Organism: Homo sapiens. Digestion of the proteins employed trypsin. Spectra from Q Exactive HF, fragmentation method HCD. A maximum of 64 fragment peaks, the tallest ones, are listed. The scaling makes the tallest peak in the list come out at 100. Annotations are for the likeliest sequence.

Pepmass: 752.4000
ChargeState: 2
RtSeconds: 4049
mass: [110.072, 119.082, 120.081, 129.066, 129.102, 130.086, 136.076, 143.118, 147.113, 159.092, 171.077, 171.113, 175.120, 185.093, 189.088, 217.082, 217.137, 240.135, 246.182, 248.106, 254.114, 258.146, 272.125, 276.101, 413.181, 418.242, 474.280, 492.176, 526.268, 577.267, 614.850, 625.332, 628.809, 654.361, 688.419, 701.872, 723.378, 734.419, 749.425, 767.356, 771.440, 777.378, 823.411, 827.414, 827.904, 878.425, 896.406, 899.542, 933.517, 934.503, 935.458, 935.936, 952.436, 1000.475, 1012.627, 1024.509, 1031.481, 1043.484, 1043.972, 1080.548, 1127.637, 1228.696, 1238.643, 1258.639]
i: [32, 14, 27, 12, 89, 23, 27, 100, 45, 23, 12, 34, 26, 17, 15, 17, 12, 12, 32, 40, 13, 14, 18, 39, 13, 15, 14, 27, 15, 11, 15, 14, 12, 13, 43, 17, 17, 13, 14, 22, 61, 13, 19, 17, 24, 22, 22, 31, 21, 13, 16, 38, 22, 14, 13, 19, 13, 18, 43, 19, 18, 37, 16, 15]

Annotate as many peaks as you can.
y1-H2O+ (129.102), y1-NH3+ (130.086), y1+ (147.113), imm. W (159.092), y2+ (246.182), a2+ (248.106), b2+ (276.101), internal PEW (413.181), b4+ (492.176), internal PEWL (526.268), y10++ (614.850), internal PEWLV (625.332), y11++ (701.872), y6+ (771.440), y7+ (899.542), y8+ (1012.627), y9+ (1127.637), y10+ (1228.696)

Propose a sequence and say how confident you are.
* TC(+71.04)TDIKPEWLVK: highly likely

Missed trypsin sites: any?
No missed sites.

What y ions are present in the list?
y1, y2, y6, y7, y8, y9, y10 and y11.